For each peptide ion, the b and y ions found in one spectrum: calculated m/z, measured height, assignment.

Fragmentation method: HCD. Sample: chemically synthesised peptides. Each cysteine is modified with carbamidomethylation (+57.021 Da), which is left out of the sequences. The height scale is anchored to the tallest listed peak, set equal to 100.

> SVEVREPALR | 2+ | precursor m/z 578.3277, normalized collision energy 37
<peaks>
1. 175.119   83 <y1>
2. 187.108   43 <b2>
3. 288.203   4 <y2>
4. 316.150   23 <b3>
5. 350.685   1 <b6++>
6. 359.240   2 <y3>
7. 371.222   5 <y6++>
8. 399.211   1 <b7++>
9. 415.219   3 <b4>
10. 420.756   100 <y7++>
11. 434.730   1 <b8++>
12. 456.293   76 <y4>
13. 485.277   5 <y8++>
14. 534.812   2 <y9++>
15. 571.320   18 <b5>
16. 585.336   27 <y5>
17. 700.362   22 <b6>
18. 741.437   1 <y6>
19. 797.415   1 <b7>
20. 868.452   25 <b8>
21. 969.548   1 <y8>
22. 981.536   18 <b9>
</peaks>

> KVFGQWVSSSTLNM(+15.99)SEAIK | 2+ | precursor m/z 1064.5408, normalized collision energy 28
<peaks>
1. 147.113   30 <y1>
2. 260.197   25 <y2>
3. 331.234   21 <y3>
4. 375.239   22 <b3>
5. 460.277   12 <y4>
6. 547.309   22 <y5>
7. 555.279   11 <y10++>
8. 560.319   32 <b5>
9. 746.398   42 <b6>
10. 808.387   21 <y7>
11. 845.467   84 <b7>
12. 932.499   14 <b8>
13. 1000.493   27 <y18++>
14. 1019.531   14 <b9>
15. 1022.519   16 <y9>
16. 1109.551   25 <y10>
17. 1196.583   31 <y11>
18. 1207.611   14 <b11>
19. 1283.615   100 <y12>
20. 1320.695   34 <b12>
21. 1382.683   52 <y13>
22. 1568.762   39 <y14>
23. 1753.843   19 <y16>
</peaks>

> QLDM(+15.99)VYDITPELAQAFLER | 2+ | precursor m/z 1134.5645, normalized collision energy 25
<peaks>
1. 175.119   9 <y1>
2. 304.162   2 <y2>
3. 357.177   2 <b3>
4. 417.246   6 <y3>
5. 504.212   8 <b4>
6. 564.314   7 <y4>
7. 603.281   16 <b5>
8. 635.351   3 <y5>
9. 763.410   9 <y6>
10. 766.344   9 <b6>
11. 834.447   14 <y7>
12. 881.371   10 <b7>
13. 947.531   5 <y8>
14. 994.455   22 <b8>
15. 1095.503   17 <b9>
16. 1173.626   100 <y10>
17. 1274.674   81 <y11>
18. 1387.758   19 <y12>
19. 1502.785   28 <y13>
20. 1665.848   36 <y14>
21. 1764.917   5 <y15>
</peaks>

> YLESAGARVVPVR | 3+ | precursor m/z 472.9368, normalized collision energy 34
<peaks>
1. 175.119   11 <y1>
2. 186.124   1 <y3++>
3. 274.187   1 <y2>
4. 277.155   6 <b2>
5. 363.243   1 <y6++>
6. 371.240   5 <y3>
7. 398.761   1 <y7++>
8. 406.197   1 <b3>
9. 427.272   3 <y8++>
10. 462.791   5 <y9++>
11. 470.309   2 <y4>
12. 506.307   27 <y10++>
13. 569.377   3 <y5>
14. 570.828   100 <y11++>
15. 627.370   36 <y12++>
</peaks>

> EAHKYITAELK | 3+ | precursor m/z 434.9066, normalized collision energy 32
<peaks>
1. 147.113   69 <y1>
2. 201.087   24 <b2>
3. 230.642   2 <y4++>
4. 260.197   100 <y2>
5. 281.166   7 <y5++>
6. 315.156   3 <b5++>
7. 337.708   1 <y6++>
8. 338.146   15 <b3>
9. 371.698   2 <b6++>
10. 389.239   20 <y3>
11. 422.222   4 <b7++>
12. 457.740   2 <b8++>
13. 460.277   56 <y4>
14. 466.241   11 <b4>
15. 483.287   5 <y8++>
16. 522.261   1 <b9++>
17. 551.816   12 <y9++>
18. 561.324   97 <y5>
19. 578.803   1 <b10++>
20. 587.335   3 <y10++>
21. 629.304   17 <b5>
22. 674.408   12 <y6>
23. 742.388   3 <b6>
24. 837.472   10 <y7>
25. 843.436   4 <b7>
26. 914.473   1 <b8>
27. 965.567   5 <y8>
28. 1043.516   1 <b9>
</peaks>

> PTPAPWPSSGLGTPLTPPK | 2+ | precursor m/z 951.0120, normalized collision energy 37
<peaks>
1. 147.113   8 <y1>
2. 199.108   23 <b2>
3. 244.166   42 <y2>
4. 296.160   6 <b3>
5. 341.218   100 <y3>
6. 367.198   10 <b4>
7. 442.266   7 <y4>
8. 626.351   4 <y13++>
9. 650.330   4 <b6>
10. 652.403   18 <y6>
11. 719.390   2 <y14++>
12. 753.451   1 <y7>
13. 810.472   7 <y8>
14. 980.578   2 <y10>
15. 1067.609   2 <y11>
16. 1154.642   3 <y12>
17. 1251.694   25 <y13>
18. 1437.774   2 <y14>
19. 1534.826   3 <y15>
</peaks>

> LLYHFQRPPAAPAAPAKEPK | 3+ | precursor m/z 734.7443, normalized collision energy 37
<peaks>
1. 147.113   25 <y1>
2. 227.175   17 <b2>
3. 244.166   100 <y2>
4. 454.764   5 <y9++>
5. 527.298   7 <b4>
6. 647.856   8 <b11++>
7. 669.393   16 <y6>
8. 731.901   9 <b13++>
9. 740.430   11 <y7>
10. 764.933   7 <y15++>
11. 767.420   11 <b14++>
12. 838.468   25 <y16++>
13. 906.997   13 <y17++>
14. 908.520   9 <y9>
15. 958.526   7 <b7>
16. 979.557   8 <y10>
17. 988.529   5 <y18++>
18. 1294.705   5 <b11>
19. 1533.833   6 <b14>
</peaks>

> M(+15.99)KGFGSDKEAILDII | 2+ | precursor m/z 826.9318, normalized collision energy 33
<peaks>
1. 132.102   5 <y1>
2. 245.186   21 <y2>
3. 276.138   32 <b2>
4. 333.159   17 <b3>
5. 480.228   14 <b4>
6. 498.726   7 <b9++>
7. 534.245   38 <b10++>
8. 537.249   4 <b5>
9. 590.787   53 <b11++>
10. 624.281   4 <b6>
11. 647.329   23 <b12++>
12. 704.842   100 <b13++>
13. 739.308   7 <b7>
14. 761.385   15 <b14++>
15. 867.403   5 <b8>
16. 996.445   9 <b9>
17. 1067.483   14 <b10>
18. 1180.567   16 <b11>
19. 1293.651   5 <b12>
20. 1320.705   3 <y12>
21. 1377.726   6 <y13>
22. 1408.678   14 <b13>
</peaks>

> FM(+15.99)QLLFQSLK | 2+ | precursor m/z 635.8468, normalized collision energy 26
<peaks>
1. 147.113   18 <y1>
2. 260.197   11 <y2>
3. 295.111   69 <b2>
4. 347.229   28 <y3>
5. 423.170   36 <b3>
6. 475.287   22 <y4>
7. 488.795   3 <y8++>
8. 536.254   29 <b4>
9. 562.313   29 <y9++>
10. 622.356   61 <y5>
11. 649.338   20 <b5>
12. 735.440   57 <y6>
13. 796.406   9 <b6>
14. 848.524   50 <y7>
15. 924.465   7 <b7>
16. 976.583   100 <y8>
17. 1011.497   7 <b8>
18. 1124.581   3 <b9>
</peaks>

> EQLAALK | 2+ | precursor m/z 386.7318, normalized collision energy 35
<peaks>
1. 147.113   100 <y1>
2. 201.639   1 <y4++>
3. 258.108   10 <b2>
4. 258.181   2 <y5++>
5. 260.197   80 <y2>
6. 331.234   69 <y3>
7. 371.193   1 <b3>
8. 402.271   99 <y4>
9. 513.267   1 <b5>
10. 515.355   60 <y5>
11. 643.414   2 <y6>
</peaks>

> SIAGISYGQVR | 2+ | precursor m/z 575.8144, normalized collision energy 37
<peaks>
1. 175.119   15 <y1>
2. 201.123   49 <b2>
3. 272.160   8 <b3>
4. 274.187   3 <y2>
5. 311.669   1 <y5++>
6. 329.182   17 <b4>
7. 402.246   2 <y3>
8. 459.267   20 <y4>
9. 622.331   25 <y5>
10. 709.363   100 <y6>
11. 822.447   14 <y7>
12. 879.468   46 <y8>
13. 950.505   85 <y9>
</peaks>

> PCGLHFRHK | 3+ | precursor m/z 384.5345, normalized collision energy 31
<peaks>
1. 147.113   23 <y1>
2. 258.091   23 <b2>
3. 283.131   8 <b5++>
4. 284.172   13 <y2>
5. 315.112   22 <b3>
6. 362.704   25 <y5++>
7. 419.246   6 <y6++>
8. 428.196   15 <b4>
9. 434.716   10 <b7++>
10. 440.273   19 <y3>
11. 447.756   24 <y7++>
12. 503.245   7 <b8++>
13. 527.772   100 <y8++>
14. 565.255   9 <b5>
15. 587.341   55 <y4>
16. 712.324   3 <b6>
17. 724.400   28 <y5>
18. 837.484   4 <y6>
19. 868.425   6 <b7>
20. 894.506   3 <y7>
</peaks>

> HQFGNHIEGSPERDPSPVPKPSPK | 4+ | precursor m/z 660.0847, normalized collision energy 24
<peaks>
1. 244.166   13 <y2>
2. 266.125   20 <b2>
3. 327.203   9 <y6++>
4. 361.162   50 <b6++>
5. 413.193   1 <b3>
6. 417.704   59 <b7++>
7. 425.263   9 <y8++>
8. 428.250   7 <y4>
9. 482.225   38 <b8++>
10. 497.236   2 <b13+++>
11. 510.736   6 <b9++>
12. 510.947   2 <y14+++>
13. 517.306   26 <y10++>
14. 535.578   30 <b14+++>
15. 554.252   12 <b10++>
16. 558.965   2 <y16+++>
17. 584.258   5 <b5>
18. 596.940   17 <b16+++>
19. 629.291   4 <b17+++>
20. 639.674   17 <y18+++>
21. 653.398   33 <y6>
22. 662.314   32 <b18+++>
23. 685.360   3 <y19+++>
24. 721.316   24 <b6>
25. 737.363   2 <b20+++>
26. 742.382   5 <y21+++>
27. 765.917   15 <y14++>
28. 791.405   51 <y22+++>
29. 798.724   5 <b22+++>
30. 802.864   22 <b14++>
31. 809.433   6 <y15++>
32. 831.075   1 <b23+++>
33. 834.091   32 <y23+++>
34. 837.944   40 <y16++>
35. 849.519   7 <y8>
36. 894.906   10 <b16++>
37. 902.465   100 <y17++>
38. 959.007   12 <y18++>
39. 992.967   10 <b18++>
40. 1033.604   15 <y10>
</peaks>